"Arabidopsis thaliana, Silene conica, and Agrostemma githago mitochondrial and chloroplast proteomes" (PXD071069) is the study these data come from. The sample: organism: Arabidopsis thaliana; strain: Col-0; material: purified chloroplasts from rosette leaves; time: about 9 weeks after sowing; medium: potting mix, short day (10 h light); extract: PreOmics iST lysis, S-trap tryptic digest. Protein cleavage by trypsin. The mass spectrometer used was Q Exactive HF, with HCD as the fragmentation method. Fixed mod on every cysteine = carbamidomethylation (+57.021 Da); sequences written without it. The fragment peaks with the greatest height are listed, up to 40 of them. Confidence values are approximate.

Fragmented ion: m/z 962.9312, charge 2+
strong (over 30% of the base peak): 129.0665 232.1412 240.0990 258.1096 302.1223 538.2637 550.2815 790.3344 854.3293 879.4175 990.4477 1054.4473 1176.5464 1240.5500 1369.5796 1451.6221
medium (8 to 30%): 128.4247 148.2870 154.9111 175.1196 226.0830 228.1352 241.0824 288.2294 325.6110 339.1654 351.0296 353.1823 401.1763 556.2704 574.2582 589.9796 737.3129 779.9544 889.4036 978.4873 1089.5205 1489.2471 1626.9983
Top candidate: EQLNAESVTVTDM[Oxidation]SGDGR - highly likely
Formula: C75H125N23O34S
Calculated mass: 1923.8480 Da
Neutral mass: 1923.848 Da
Order taken from the database: E1-Q2, L3-A5, S7-V8, T9-V10, T11-D16
Assignments: 175.12 [y1] | 228.14 [internal LN] | 232.14 [y2] | 240.10 [b2-H2O] | 241.08 [b2-NH3] | 258.11 [b2] | 353.18 [b3-H2O] | 538.26 [b5-H2O] | 556.27 [b5] | 574.26 [y6-CH4SO] | 790.33 [y8-CH4SO] | 854.33 [y8] | 889.40 [y17-H2O++] | 990.45 [y10-CH4SO] | 1054.45 [y10] | 1089.52 [y11-CH4SO] | 1176.55 [y12-CH4SO] | 1240.55 [y12] | 1369.58 [y13]